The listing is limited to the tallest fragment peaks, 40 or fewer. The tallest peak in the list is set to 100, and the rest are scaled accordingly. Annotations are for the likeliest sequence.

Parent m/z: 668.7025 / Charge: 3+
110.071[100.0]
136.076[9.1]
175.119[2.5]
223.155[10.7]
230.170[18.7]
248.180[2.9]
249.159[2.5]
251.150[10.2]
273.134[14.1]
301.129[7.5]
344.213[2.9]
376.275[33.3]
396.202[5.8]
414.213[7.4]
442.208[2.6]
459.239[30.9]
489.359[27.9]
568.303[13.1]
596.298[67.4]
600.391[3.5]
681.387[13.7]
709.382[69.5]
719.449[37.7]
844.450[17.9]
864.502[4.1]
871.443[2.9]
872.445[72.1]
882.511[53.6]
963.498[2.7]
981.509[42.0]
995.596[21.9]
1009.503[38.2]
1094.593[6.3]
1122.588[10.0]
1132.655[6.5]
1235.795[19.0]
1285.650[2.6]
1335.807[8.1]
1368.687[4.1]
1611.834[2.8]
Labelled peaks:
- 376.275: y1
- 489.359: y2
- 719.449: y4
- 882.511: y5
- 995.596: y6
- 1132.655: y7
- 344.213: b1
- 459.239: b2
- 596.298: b3
- 709.382: b4
- 872.445: b5
- 1009.503: b6
- 1122.588: b7
- 1285.650: b8
- 600.391: y3-H2O
- 864.502: y5-H2O
- 1368.687: b9-H2O
- 568.303: a3
- 681.387: a4
- 844.450: a5
- 981.509: a6
- 1094.593: a7
- 223.155: internal HL-CO
- 251.150: internal HL
- 273.134: internal YH-CO
- 301.129: internal YH
- 414.213: internal HLY
- 110.071: imm H
- 136.076: imm Y
- 230.170: tag ion
Possible identities:
1. [TMT6plex]-NDHLYHLYTEIK[TMT6plex], 0.99
Modifications: a TMT 6/10/11-plex tag on the N-terminus and a TMT 6/10/11-plex tag on K12; Chemical formula: C87[13C]8H144N20[15N]2O25; Matched intensity: 94%; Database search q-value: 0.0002

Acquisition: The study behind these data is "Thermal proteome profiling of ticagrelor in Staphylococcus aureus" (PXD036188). Species sampled: Staphylococcus aureus. Experimental condition: tmt mix: ticagrelor doses and temperatures (2D thermal proteome profiling). Enzyme used for proteolysis: trypsin. MS used: Q Exactive.